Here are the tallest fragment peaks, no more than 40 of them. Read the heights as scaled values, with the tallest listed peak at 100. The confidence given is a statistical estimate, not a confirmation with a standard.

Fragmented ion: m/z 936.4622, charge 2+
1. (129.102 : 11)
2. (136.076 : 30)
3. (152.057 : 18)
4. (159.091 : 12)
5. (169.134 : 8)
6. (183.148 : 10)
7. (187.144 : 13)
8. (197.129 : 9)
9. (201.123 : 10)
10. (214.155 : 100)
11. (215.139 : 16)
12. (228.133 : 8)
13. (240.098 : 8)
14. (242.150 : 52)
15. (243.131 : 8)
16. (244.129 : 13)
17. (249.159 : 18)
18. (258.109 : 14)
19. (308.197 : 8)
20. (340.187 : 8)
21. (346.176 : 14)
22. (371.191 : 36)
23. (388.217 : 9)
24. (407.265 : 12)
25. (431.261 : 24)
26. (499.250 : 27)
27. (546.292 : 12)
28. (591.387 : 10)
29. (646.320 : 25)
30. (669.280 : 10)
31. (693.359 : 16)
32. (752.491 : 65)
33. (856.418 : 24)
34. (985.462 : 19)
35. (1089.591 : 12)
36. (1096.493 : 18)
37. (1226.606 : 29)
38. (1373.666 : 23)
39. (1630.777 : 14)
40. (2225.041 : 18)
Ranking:
1. [Carbamidomethyl]-ALEQFLQEYFDGNLK - leaning
Neutral mass: 1870.910 Da
Fragment matches: 431.261 y(4), 546.292 y(5), 693.359 y(6), 856.418 y(7), 985.462 y(8), 1226.606 y(10), 1373.666 y(11), 1630.777 y(13), 242.150 b(2), 371.191 b(3), 499.250 b(4), 646.320 b(5), 129.102 y(1)-H2O, 1096.493 y(9)-NH3, 214.155 a(2), 228.133 internal-NL, 240.098 internal-EQ-H2O, 258.109 internal-EQ, 136.076 imm. Y

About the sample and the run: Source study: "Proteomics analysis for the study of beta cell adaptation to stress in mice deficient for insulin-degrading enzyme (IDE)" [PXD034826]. The sample material stems from Mus musculus. The sample: strain: NOD; material: pancreatic islets. The protein sample was treated with trypsin for digestion. Acquisition was done on timsTOF. Note that fragments of known charge are reported as if singly charged.